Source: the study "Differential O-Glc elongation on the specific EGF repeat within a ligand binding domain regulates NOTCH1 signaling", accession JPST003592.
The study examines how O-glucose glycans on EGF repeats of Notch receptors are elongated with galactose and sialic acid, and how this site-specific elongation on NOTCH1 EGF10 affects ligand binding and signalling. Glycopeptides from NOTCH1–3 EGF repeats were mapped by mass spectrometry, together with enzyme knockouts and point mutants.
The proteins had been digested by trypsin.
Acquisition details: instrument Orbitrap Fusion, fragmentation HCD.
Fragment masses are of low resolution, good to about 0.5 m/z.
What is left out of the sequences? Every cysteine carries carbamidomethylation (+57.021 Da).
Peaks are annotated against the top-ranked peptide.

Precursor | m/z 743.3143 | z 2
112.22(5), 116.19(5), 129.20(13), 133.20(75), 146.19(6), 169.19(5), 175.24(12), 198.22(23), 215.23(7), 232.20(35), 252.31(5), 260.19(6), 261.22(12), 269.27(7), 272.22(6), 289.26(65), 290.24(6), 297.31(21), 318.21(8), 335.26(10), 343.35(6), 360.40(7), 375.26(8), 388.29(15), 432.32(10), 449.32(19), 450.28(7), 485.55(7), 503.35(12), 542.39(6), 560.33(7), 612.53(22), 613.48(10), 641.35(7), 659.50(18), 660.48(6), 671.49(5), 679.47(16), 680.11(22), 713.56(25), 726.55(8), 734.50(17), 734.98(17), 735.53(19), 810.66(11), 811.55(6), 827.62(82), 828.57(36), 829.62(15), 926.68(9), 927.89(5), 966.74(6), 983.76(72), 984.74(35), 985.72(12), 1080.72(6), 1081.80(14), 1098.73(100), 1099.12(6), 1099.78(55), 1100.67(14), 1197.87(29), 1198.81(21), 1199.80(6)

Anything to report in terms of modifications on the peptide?
No modification to report.

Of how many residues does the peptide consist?
13 residues.

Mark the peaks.
175.24: y1 +R, 335.26: y2 +C, 449.32: y3 +N, 612.53: y4 +Y, 713.56: y5 +T, 827.62: y6 +N, 926.68: y7 +V, 983.76: y8 +G, 1098.73: y9 +D, 1197.87: y10 +V, 679.47: y11^2 +C, 129.20: b2 +GA, 289.26: b3 +C, 388.29: b4 +V, 503.35: b5 +D, 560.33: b6 +G, 659.50: b7 +V, 318.21: y2-17, 432.32: y3-17, 966.74: y8-17, 1080.72: y9-18, 485.55: b5-18, 542.39: b6-18, 261.22: a3, 360.40: a4, 734.50: prec-18^2, 450.28: y3 iso1, 613.48: y4 iso1, 660.48: b7 iso1, 828.57: y6 iso1, 984.74: y8 iso1, 1198.81: y10 iso1

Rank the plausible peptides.
GACVDGVNTYNCR
Confidence in the match: firm, 99%

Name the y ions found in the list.
y1, y2, y3, y4, y5, y6, y7, y8, y9, y10 and y11.